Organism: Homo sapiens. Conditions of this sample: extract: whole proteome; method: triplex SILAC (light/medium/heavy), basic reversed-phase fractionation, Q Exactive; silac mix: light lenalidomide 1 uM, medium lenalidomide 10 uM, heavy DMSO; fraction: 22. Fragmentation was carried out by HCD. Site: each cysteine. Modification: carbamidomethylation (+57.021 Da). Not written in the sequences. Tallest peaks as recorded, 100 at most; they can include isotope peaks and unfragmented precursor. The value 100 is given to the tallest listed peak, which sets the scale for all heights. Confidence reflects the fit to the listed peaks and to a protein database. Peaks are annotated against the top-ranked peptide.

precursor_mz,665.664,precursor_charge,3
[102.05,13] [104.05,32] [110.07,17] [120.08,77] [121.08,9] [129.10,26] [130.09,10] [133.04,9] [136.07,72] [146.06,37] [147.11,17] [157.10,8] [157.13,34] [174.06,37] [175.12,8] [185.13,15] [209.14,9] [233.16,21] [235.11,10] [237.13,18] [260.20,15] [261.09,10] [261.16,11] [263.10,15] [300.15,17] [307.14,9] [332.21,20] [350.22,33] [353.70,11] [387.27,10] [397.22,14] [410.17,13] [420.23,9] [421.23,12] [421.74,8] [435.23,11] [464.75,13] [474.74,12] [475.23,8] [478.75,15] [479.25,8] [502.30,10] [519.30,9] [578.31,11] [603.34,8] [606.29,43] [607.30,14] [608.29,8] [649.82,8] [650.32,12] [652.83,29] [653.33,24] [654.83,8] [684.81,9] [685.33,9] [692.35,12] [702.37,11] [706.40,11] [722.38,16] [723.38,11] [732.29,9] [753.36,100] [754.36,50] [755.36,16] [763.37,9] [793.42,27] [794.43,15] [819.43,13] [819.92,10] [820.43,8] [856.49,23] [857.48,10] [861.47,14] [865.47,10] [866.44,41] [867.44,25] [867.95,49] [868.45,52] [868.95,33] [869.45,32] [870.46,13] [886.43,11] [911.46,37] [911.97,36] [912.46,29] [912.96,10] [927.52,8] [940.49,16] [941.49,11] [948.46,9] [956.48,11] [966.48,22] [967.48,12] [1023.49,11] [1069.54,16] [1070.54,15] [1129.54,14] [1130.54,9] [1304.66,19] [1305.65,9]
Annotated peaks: y1 147.11, y2 260.20, y5 606.29, y6 753.36, y7 866.44, y13 2+ 819.43, y14 2+ 867.95, y15 2+ 911.46, b1 174.06, b2 261.09, b8 966.48, b9 1129.54, y1-H2O 129.10, y1-NH3 130.09, b8-H2O 948.46, b8-H2O 2+ 474.74, a1 146.06, int(LF-CO) 233.16, int(LF) 261.16, int(PLRPQN) 706.40, int(PQNYLF) 763.37, imm E 102.05, imm M 104.05, imm F 120.08, imm C(cam) 133.04, imm Y 136.07, imm F isotope 121.08, b8-H2O 2+ isotope 475.23, y6 isotope 754.36, y6 2nd isotope 755.36, y7 isotope 867.44, y14 2+ isotope 868.45, y14 2+ 2nd isotope 868.95, y14 2+ 3rd isotope 869.45, y15 2+ isotope 911.97, y15 2+ 2nd isotope 912.46, y15 2+ 3rd isotope 912.96, b8 isotope 967.48, b9 isotope 1130.54
Candidates:
1. [Acetyl]-MSPLRPQNYLFGCELK [0.99]
PTMs: acetylation on the N-terminus
Backbone bonds with an ion: 9 of 15
Source protein: Nucleophosmin (NPM1, P06748)
Position in protein: 9-24
Order taken from the database: L4-N8, G12-E14